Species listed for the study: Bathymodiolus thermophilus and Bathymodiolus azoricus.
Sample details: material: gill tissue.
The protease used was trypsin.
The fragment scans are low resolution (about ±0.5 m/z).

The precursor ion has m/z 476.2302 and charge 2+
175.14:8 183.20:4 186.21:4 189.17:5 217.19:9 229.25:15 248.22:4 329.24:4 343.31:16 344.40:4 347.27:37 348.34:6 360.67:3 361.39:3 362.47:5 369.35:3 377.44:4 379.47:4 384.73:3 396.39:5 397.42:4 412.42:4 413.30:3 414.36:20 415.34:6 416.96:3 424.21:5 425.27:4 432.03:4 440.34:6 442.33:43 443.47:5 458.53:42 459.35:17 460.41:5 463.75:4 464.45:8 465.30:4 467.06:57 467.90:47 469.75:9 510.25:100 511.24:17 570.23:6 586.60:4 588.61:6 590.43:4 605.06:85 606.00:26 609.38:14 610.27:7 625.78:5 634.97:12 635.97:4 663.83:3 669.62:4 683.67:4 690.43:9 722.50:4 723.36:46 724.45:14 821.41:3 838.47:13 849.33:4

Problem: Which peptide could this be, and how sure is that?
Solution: IDNVYGDR
Match probability: 0.99
Could also be: n/a

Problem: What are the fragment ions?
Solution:
y1 175.14
b2 229.25
y3-H2O 329.24
b3 343.31
y3 347.27
a4 414.36
b4-H2O 424.21
b4 442.33
b4 isotope 443.47
precursor-H2O 2+ 467.06
y4 510.25
y4 isotope 511.24
y5 609.38
y5 isotope 610.27
y6 723.36
y6 isotope 724.45
y7-NH3 821.41
y7 838.47